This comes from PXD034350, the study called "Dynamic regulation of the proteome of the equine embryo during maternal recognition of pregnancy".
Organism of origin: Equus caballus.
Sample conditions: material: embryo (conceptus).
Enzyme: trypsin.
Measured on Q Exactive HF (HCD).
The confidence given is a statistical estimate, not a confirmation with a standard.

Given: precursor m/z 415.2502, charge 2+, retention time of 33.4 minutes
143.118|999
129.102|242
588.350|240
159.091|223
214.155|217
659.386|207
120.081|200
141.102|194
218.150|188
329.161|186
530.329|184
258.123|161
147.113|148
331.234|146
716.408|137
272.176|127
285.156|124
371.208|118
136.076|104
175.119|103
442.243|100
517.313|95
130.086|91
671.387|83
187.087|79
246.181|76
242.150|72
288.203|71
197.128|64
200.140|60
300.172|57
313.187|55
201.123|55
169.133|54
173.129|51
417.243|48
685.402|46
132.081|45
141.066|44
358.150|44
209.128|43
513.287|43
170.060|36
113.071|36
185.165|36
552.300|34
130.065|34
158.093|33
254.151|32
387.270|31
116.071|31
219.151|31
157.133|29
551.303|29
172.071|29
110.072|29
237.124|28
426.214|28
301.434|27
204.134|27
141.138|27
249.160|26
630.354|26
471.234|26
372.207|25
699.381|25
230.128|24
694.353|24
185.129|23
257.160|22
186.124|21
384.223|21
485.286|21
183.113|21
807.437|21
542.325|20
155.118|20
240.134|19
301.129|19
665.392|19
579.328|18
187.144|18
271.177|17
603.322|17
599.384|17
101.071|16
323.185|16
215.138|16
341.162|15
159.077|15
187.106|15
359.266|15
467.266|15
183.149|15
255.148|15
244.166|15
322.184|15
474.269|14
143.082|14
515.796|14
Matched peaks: {"y1-H2O": 129.10, "y1-NH3": 130.09, "a1": 143.12, "y1": 147.11, "immonium W": 159.09, "y2-H2O": 200.14, "y2-NH3": 201.12, "a2": 214.16, "y2": 218.15, "y2+i": 219.15, "b2": 242.15, "b3": 313.19, "int(AAW)": 329.16, "y3": 331.23, "int(AWL)": 371.21, "int(AAWL)": 442.24, "y4": 517.31, "y5": 588.35, "y6": 659.39}
ID: [Carbamidomethyl]-LAAWLAK
Probability correct: 70%
Lower-ranked matches: anything else - 30%